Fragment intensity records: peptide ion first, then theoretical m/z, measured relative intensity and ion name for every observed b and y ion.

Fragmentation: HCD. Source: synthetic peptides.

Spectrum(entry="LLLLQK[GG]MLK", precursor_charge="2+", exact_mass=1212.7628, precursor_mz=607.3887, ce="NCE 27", ms2=[(147.113, 15, "y1"), (227.175, 78, "b2"), (260.197, 9, "y2"), (340.259, 37, "b3"), (391.237, 6, "y3"), (437.763, 5, "y6++"), (453.344, 6, "b4"), (494.305, 52, "y7++"), (550.847, 20, "y8++"), (581.402, 3, "b5"), (633.375, 21, "y4"), (761.434, 49, "y5"), (823.540, 4, "b6"), (874.518, 67, "y6"), (954.581, 8, "b7"), (987.602, 100, "y7"), (1067.665, 13, "b8"), (1100.686, 8, "y8")])

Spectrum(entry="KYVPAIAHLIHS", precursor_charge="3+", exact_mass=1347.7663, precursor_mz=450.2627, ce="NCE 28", ms2=[(106.050, 4, "y1"), (235.142, 22, "y4++"), (243.109, 18, "y2"), (292.166, 4, "b2"), (303.672, 16, "y5++"), (339.190, 11, "y6++"), (356.193, 8, "y3"), (391.234, 9, "b3"), (395.732, 6, "y7++"), (431.251, 4, "y8++"), (440.756, 12, "b8++"), (469.277, 11, "y4"), (479.777, 100, "y9++"), (488.287, 1, "b4"), (497.298, 13, "b9++"), (529.311, 20, "y10++"), (553.840, 8, "b10++"), (559.324, 20, "b5"), (606.336, 16, "y5"), (610.843, 5, "y11++"), (622.369, 1, "b11++"), (672.408, 8, "b6"), (677.373, 15, "y6"), (743.445, 6, "b7"), (790.457, 5, "y7"), (861.494, 4, "y8"), (958.547, 11, "y9")])

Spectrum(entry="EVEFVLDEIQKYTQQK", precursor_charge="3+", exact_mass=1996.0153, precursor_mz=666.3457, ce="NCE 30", ms2=[(147.113, 15, "y1"), (229.118, 20, "b2"), (275.171, 3, "y2"), (334.174, 3, "y5++"), (358.161, 16, "b3"), (504.278, 13, "y4"), (518.793, 3, "y8++"), (583.314, 12, "y9++"), (640.828, 33, "y10++"), (665.848, 2, "b11++"), (667.341, 16, "y5"), (697.370, 100, "y11++"), (746.904, 64, "y12++"), (795.436, 11, "y6"), (820.438, 48, "y13++"), (884.959, 41, "y14++"), (923.495, 13, "y7"), (1036.579, 5, "y8"), (1165.621, 3, "y9"), (1280.648, 9, "y10"), (1393.732, 2, "y11")])

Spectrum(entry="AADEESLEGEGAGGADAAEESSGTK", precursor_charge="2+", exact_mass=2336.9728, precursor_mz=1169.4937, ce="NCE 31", ms2=[(248.160, 6, "y2"), (258.108, 14, "b3"), (305.182, 9, "y3"), (387.151, 14, "b4"), (392.214, 18, "y4"), (479.246, 32, "y5"), (516.194, 15, "b5"), (603.226, 20, "b6"), (608.289, 26, "y6"), (716.310, 9, "b7"), (737.331, 30, "y7"), (808.368, 33, "y8"), (845.352, 7, "b8"), (879.405, 43, "y9"), (994.432, 29, "y10"), (1065.469, 18, "y11"), (1122.491, 32, "y12"), (1179.512, 78, "y13"), (1250.550, 23, "y14"), (1307.571, 100, "y15"), (1436.614, 20, "y16"), (1493.635, 91, "y17"), (1622.678, 44, "y18"), (1735.762, 15, "y19"), (1822.794, 15, "y20")])

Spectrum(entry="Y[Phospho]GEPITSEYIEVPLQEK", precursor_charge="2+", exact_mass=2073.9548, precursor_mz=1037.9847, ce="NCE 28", ms2=[(276.155, 2, "y2"), (301.058, 13, "b2"), (404.214, 5, "y3"), (430.101, 7, "b3"), (517.298, 2, "y4"), (527.154, 5, "b4"), (614.351, 100, "y5"), (640.238, 15, "b5"), (713.419, 17, "y6"), (741.286, 7, "b6"), (823.438, 25, "y14++"), (842.462, 17, "y7"), (955.546, 10, "y8"), (957.360, 2, "b8"), (1118.609, 16, "y9"), (1120.423, 6, "b9"), (1233.508, 5, "b10"), (1247.652, 7, "y10"), (1334.684, 18, "y11"), (1362.550, 5, "b11"), (1435.731, 26, "y12"), (1645.868, 3, "y14")])

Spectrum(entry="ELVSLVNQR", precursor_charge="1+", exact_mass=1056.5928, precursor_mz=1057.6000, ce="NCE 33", ms2=[(175.119, 100, "y1"), (243.134, 36, "b2"), (303.178, 16, "y2"), (342.202, 30, "b3"), (417.220, 20, "y3"), (429.234, 54, "b4"), (542.318, 37, "b5"), (629.373, 15, "y5"), (716.405, 15, "y6"), (928.557, 36, "y8")])

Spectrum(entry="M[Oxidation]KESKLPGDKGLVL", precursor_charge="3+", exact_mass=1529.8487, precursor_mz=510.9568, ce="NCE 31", ms2=[(132.102, 35, "y1"), (231.170, 16, "y2"), (276.138, 12, "b2"), (310.657, 7, "b5++"), (367.199, 51, "b6++"), (399.740, 100, "y8++"), (405.180, 12, "b3"), (415.726, 6, "b7++"), (456.282, 7, "y9++"), (492.212, 5, "b4"), (501.750, 2, "b9++"), (529.371, 2, "y5"), (563.845, 3, "y11++"), (565.797, 4, "b10++"), (594.308, 10, "b11++"), (620.307, 29, "b5"), (628.366, 10, "y12++"), (650.850, 33, "b12++"), (692.414, 3, "y13++"), (700.384, 20, "b13++"), (701.419, 17, "y7"), (733.391, 34, "b6"), (798.472, 72, "y8"), (911.556, 2, "y9")])

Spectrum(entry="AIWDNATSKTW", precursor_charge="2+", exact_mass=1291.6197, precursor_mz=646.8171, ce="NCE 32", ms2=[(185.128, 57, "b2"), (205.097, 70, "y1"), (306.145, 78, "y2"), (371.208, 3, "b3"), (434.240, 43, "y3"), (486.235, 11, "b4"), (521.272, 51, "y4"), (554.757, 16, "y9++"), (600.278, 14, "b5"), (622.320, 70, "y5"), (671.315, 16, "b6"), (693.357, 43, "y6"), (772.362, 8, "b7"), (807.400, 70, "y7"), (859.394, 5, "b8"), (922.427, 100, "y8"), (1088.537, 27, "b10"), (1108.506, 97, "y9")])

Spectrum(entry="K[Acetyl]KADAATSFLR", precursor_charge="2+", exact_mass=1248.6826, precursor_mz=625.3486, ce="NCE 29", ms2=[(175.119, 7, "y1"), (288.203, 2, "y2"), (299.208, 39, "b2"), (370.245, 15, "b3"), (435.271, 2, "y3"), (485.272, 10, "b4"), (522.303, 5, "y4"), (540.296, 27, "y10++"), (556.309, 4, "b5"), (623.351, 11, "y5"), (627.346, 4, "b6"), (694.388, 15, "y6"), (728.394, 1, "b7"), (765.425, 25, "y7"), (880.452, 30, "y8"), (951.489, 100, "y9"), (962.494, 1, "b9"), (1075.578, 2, "b10"), (1079.584, 8, "y10")])

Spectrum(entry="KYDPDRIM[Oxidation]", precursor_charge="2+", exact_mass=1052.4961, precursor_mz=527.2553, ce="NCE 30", ms2=[(166.053, 4, "y1"), (292.166, 13, "b2"), (324.163, 2, "y5++"), (407.193, 36, "b3"), (435.238, 7, "y3"), (444.732, 2, "b7++"), (647.318, 100, "y5"), (762.345, 51, "y6"), (925.408, 40, "y7")])

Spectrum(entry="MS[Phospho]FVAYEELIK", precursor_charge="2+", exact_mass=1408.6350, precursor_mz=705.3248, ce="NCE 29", ms2=[(147.113, 11, "y1"), (260.197, 7, "y2"), (299.046, 9, "b2"), (373.281, 6, "y3"), (446.115, 3, "b3"), (502.324, 7, "y4"), (545.183, 3, "b4"), (556.305, 1, "y9++"), (631.366, 16, "y5"), (794.429, 45, "y6"), (865.467, 100, "y7"), (964.535, 35, "y8"), (1111.603, 9, "y9"), (1278.602, 4, "y10")])

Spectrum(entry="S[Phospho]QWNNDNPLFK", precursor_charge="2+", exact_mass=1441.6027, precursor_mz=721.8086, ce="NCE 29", ms2=[(147.113, 22, "y1"), (294.181, 38, "y2"), (296.064, 12, "b2"), (407.265, 3, "y3"), (482.144, 8, "b3"), (504.318, 37, "y4"), (574.280, 13, "y9++"), (618.361, 21, "y5"), (710.229, 3, "b5"), (733.388, 18, "y6"), (847.431, 34, "y7"), (961.474, 100, "y8"), (1147.553, 48, "y9")])

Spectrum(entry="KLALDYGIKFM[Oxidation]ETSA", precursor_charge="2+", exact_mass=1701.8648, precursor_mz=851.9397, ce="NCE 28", ms2=[(177.087, 17, "y2"), (242.186, 39, "b2"), (278.135, 17, "y3"), (313.223, 39, "b3"), (407.177, 11, "y4"), (426.307, 50, "b4"), (541.334, 94, "b5"), (554.213, 11, "y5"), (575.337, 11, "b10++"), (648.855, 17, "b11++"), (701.281, 11, "y6"), (704.398, 44, "b6"), (713.376, 44, "b12++"), (761.419, 28, "b7"), (763.900, 67, "b13++"), (807.416, 44, "b14++"), (829.376, 56, "y7"), (874.503, 100, "b8"), (942.460, 6, "y8"), (999.482, 39, "y9"), (1002.598, 28, "b9"), (1149.667, 17, "b10"), (1162.545, 44, "y10"), (1277.572, 28, "y11"), (1296.702, 6, "b11"), (1390.656, 11, "y12"), (1461.693, 11, "y13")])